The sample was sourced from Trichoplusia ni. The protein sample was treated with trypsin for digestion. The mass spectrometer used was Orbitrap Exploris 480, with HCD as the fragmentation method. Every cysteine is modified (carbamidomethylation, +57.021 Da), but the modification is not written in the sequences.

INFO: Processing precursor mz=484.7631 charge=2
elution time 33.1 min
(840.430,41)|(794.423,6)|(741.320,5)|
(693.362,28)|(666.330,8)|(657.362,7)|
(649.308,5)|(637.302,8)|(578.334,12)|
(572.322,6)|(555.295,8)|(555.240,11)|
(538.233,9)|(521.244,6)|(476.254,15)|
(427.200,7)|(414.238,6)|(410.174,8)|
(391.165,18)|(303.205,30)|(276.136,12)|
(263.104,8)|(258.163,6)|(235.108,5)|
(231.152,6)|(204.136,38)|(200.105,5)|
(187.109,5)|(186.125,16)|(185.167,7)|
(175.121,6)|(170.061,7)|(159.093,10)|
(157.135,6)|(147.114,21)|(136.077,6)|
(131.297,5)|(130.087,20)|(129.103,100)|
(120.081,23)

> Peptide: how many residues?
8 residues.

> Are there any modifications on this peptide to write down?
No, none.

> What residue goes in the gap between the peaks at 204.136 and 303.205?
The gap equals 99.069 and corresponds to valine (V), which has a residue mass of 99.068.

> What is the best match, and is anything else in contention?
KFDFQVGK (confident)

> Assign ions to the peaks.
120.081 [immonium F] | 129.103 [y1-H2O] | 130.087 [y1-NH3] | 147.114 [y1] | 186.125 [y2-H2O] | 187.109 [y2-NH3] | 204.136 [y2] | 235.108 [int(FD-CO)] | 258.163 [b2-H2O] | 263.104 [int(FD)] | 276.136 [int(FQ)] | 303.205 [y3] | 391.165 [int(DFQ)] | 410.174 [int(FDF)] | 414.238 [y4-NH3] | 476.254 [parent-NH3 2+] | 521.244 [b4-NH3] | 538.233 [int(FDFQ)] | 578.334 [y5] | 649.308 [b5-NH3] | 666.330 [b5] | 693.362 [y6] | 840.430 [y7]